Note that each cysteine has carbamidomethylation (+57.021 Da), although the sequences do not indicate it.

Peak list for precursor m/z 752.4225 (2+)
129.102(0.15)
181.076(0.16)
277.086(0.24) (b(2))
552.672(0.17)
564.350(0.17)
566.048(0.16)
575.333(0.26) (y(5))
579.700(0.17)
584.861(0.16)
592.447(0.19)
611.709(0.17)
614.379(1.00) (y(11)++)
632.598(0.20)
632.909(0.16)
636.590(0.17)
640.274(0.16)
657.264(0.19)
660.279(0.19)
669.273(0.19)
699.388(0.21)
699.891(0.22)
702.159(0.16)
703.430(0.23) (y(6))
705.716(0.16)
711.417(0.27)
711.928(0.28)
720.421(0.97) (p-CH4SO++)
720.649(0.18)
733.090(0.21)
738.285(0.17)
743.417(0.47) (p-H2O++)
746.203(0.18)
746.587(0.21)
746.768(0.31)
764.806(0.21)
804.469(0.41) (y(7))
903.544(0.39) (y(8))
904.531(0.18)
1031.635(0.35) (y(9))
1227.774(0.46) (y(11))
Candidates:
1. EM[+15.9949]PVKVTKPGFVR (confidence 99%)
Modified residues: oxidation on M2; Elemental formula: C68H114N18O18S; Calculated mass: 1502.8279 Da; Precursor error: +1.7 ppm; Share of listed intensity explained: 45%; Bond coverage: 6 of 12; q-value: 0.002; Order not fixed by the main ion series: E1-M2, P3-V4, P9-R13

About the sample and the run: Digested with trypsin. Spectra from LTQ Orbitrap Elite, fragmentation method HCD.